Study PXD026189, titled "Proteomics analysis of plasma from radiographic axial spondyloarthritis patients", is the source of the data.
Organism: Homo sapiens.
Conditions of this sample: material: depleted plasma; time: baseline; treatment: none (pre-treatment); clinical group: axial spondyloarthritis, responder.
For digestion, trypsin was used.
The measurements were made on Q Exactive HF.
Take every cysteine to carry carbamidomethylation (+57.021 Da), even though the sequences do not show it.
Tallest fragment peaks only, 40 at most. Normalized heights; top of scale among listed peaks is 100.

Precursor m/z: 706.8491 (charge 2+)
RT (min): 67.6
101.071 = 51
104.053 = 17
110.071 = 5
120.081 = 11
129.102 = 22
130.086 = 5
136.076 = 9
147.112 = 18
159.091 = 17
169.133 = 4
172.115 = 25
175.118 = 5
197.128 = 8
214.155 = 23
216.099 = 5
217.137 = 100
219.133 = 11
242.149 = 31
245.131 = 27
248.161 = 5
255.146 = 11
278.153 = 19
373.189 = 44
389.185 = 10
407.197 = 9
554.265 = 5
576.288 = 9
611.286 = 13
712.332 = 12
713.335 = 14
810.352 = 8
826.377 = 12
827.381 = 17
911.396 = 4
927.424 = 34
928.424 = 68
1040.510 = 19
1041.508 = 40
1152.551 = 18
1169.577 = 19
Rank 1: MLQITNTGFEMK
Confidence in the match: very high, 99%
Mods: none | Calculated monoisotopic mass: 1411.6840 Da | Mass error: -0.2 ppm | Bonds covered: 10 of 11 | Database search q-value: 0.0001 | Observed mass: 1411.684 Da
Marked peaks: [(101.07, "imm Q"), (104.05, "imm M"), (120.08, "imm F"), (129.10, "y1-18"), (130.09, "y1-17"), (147.11, "y1"), (214.16, "internal LQ-28"), (216.10, "internal TN"), (217.14, "a2"), (242.15, "internal LQ"), (245.13, "b2"), (278.15, "y2"), (373.19, "b3"), (389.19, "y3-18"), (407.20, "y3"), (554.27, "y4"), (611.29, "y5"), (712.33, "y6"), (826.38, "y7"), (927.42, "y8"), (1040.51, "y9")]